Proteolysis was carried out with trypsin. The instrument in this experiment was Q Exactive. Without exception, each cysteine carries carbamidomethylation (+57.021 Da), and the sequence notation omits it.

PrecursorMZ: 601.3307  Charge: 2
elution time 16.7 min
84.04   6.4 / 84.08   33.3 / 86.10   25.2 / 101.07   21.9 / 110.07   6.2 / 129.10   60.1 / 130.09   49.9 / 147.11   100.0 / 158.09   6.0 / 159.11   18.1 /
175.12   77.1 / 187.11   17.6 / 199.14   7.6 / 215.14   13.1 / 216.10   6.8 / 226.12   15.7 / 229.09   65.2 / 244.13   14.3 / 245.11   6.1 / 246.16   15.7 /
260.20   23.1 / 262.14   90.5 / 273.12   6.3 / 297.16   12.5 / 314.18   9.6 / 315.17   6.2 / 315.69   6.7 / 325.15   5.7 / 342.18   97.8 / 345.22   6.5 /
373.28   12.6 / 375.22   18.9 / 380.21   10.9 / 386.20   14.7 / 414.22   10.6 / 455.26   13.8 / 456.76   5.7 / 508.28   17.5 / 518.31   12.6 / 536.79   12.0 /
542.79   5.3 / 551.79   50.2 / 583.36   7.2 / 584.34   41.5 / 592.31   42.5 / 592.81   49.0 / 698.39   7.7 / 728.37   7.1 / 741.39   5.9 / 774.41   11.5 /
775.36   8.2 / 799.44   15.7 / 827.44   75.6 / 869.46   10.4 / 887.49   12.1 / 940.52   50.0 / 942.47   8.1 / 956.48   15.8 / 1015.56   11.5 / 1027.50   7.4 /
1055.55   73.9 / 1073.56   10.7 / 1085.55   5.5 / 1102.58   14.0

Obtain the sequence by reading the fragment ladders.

The precursor has m/z 601.3307 and charge 2+, which gives a neutral mass of 1200.647 Da.

y series (read from the C-terminus; start 19.018, water plus a proton):
y1 147.11: +128.09 = K
y2 262.14: +115.03 = D
y3 375.22: +113.08 = L/I
y ion 774.41: +399.19 = an unread stretch
y ion 887.49: +113.08 = L/I
y ion 1102.58: +215.09 = perhaps N + T, or Q + S (order unknown)
Subtracting the last y ion from MH+: 99.07 = V

Series: b; read from: N-terminus; start: a proton (1.007):
b2 187.11: +186.10 = perhaps S + V (order unknown)
b3 315.17: +128.06 = Q
b ion 698.39: +383.22 = an unread stretch
b ion 827.44: +129.05 = E
b ion 940.52: +113.08 = L/I
b ion 1055.55: +115.03 = D
What remains between the final b ion and the whole peptide (MH+, less water)? 128.09 = K

From b 187.11, y 1102.58 and the neutral mass: 87.03 = S
From b 698.39, y 774.41 and the neutral mass: 270.14 = perhaps N + R (order unknown)

Sequence with mass gaps: VSQL<gap 270.14>ELDK. Leu and Ile weigh the same, so both are written L.

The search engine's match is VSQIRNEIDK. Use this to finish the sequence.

RN weighs 270.144, for the gap of 270.14.
The whole peptide comes to 1200.646 Da, against 1200.647 measured.

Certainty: 99%
What each peak is: 147.11 y1; 262.14 y2; 375.22 y3; 774.41 y6; 887.49 y7; 508.28 y8++; 1102.58 y9; 551.79 y9++; 187.11 b2; 315.17 b3; 698.39 b6; 827.44 b7; 414.22 b7++; 940.52 b8; 1055.55 b9; 129.10 y1-H2O; 130.09 y1-NH3; 244.13 y2-H2O; 245.11 y2-NH3; 1085.55 y9-NH3; 542.79 y9-H2O++; 297.16 b3-H2O; 159.11 a2; 592.81 precursor-NH3++; 216.10 int(SQ); 84.04 Imm-E-H2O; 84.08 Imm-K-NH3; 86.10 Imm-L/I; 101.07 Imm-Q